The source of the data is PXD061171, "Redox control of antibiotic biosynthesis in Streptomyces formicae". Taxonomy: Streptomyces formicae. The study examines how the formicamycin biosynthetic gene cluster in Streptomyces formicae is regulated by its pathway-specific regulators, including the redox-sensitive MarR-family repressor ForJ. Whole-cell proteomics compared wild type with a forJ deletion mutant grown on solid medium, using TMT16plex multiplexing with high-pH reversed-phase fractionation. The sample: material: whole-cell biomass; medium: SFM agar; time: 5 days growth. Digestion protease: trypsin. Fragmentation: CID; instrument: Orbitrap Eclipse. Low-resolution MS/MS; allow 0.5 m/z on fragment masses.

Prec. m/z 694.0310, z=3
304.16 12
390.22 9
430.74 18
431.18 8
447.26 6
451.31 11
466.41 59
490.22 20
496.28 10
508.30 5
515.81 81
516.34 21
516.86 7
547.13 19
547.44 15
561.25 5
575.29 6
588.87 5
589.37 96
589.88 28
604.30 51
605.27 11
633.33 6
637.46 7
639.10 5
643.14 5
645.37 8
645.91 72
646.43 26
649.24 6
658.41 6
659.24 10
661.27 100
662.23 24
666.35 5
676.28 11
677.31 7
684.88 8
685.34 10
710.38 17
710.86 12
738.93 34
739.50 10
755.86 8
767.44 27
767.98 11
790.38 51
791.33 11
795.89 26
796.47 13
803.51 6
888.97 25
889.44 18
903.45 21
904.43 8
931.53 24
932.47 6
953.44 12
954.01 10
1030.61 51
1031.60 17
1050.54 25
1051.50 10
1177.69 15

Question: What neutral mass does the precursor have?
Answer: The neutral mass is 2079.071 Da, from (m/z − 1.00728) × 3.

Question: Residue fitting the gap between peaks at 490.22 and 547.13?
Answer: A gap of 56.91 fits glycine (G), residue mass 57.02.

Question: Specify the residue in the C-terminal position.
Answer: Arginine, symbol R.

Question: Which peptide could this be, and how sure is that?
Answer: (+304.21)-QQELGAVFLEGGGWER
Match probability: 0.99

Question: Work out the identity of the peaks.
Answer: 304.16 -> y2, 466.41 -> b6++, 490.22 -> y3, 515.81 -> b7++, 547.13 -> y4, 561.25 -> b2, 575.29 -> y10++, 589.37 -> b8++, 604.30 -> y5, 605.27 -> y5 isotope, 645.91 -> b9++, 661.27 -> y6, 662.23 -> y6 isotope, 710.38 -> b10++, 738.93 -> b11++, 767.44 -> b12++, 790.38 -> y7, 791.33 -> y7 isotope, 795.89 -> b13++, 803.51 -> b4, 888.97 -> b14++, 903.45 -> y8, 904.43 -> y8 isotope, 931.53 -> b6, 932.47 -> b6 isotope, 953.44 -> b15++, 1030.61 -> b7, 1031.60 -> b7 isotope, 1050.54 -> y9, 1051.50 -> y9 isotope, 1177.69 -> b8

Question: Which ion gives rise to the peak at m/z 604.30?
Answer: m/z 604.30 is labelled y5, which refers to the last 5 residues (GGWER), charge 1+.

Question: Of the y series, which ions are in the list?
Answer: y2, y3, y4, y5, y6, y7, y8, y9 and y10.

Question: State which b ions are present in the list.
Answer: b2, b4, b6, b7, b8, b9, b10, b11, b12, b13, b14 and b15.

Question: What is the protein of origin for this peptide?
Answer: Dimethylglycine oxidase (KY5_1140, A0A291Q3R3), residues 442 to 457.